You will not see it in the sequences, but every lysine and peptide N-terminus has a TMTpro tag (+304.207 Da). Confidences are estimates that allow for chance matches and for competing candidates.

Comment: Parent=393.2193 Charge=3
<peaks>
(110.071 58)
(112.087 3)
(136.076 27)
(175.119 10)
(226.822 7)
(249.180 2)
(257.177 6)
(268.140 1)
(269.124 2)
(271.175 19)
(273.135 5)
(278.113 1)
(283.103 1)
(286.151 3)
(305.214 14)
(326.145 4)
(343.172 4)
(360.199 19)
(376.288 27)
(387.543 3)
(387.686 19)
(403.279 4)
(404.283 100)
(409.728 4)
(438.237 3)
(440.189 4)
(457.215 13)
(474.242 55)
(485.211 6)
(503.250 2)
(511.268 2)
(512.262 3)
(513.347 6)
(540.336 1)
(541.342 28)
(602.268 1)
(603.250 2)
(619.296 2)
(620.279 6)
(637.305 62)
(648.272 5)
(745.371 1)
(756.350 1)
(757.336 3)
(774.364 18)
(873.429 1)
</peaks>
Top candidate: VHYNGQR
Confidence in the match: 99%
Modified residues: only the fixed ones | Chemical formula: C45[13C]7H81N15[15N]2O14 | Mass error: +3.1 ppm | Matched intensity: 89% | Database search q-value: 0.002 | Neutral mass: 1176.636 Da
Peaks accounted for: 110.071 (Imm-H), 112.087 (Imm-R-NH3), 136.076 (Imm-Y), 175.119 (y1), 271.175 (b2++), 278.113 (YN internal), 286.151 (y2-NH3), 305.214 (intact tag), 343.172 (y3-NH3), 360.199 (y3), 376.288 (a1), 387.543 (precursor-NH3+++), 387.686 (y6++), 404.283 (b1), 409.728 (b4++), 438.237 (b5++), 457.215 (y4-NH3), 474.242 (y4), 513.347 (a2), 541.342 (b2), 620.279 (y5-NH3), 637.305 (y5), 757.336 (y6-NH3), 774.364 (y6)

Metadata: The enzyme used for digestion was trypsin. What were the spectra measured on? Orbitrap Fusion Lumos.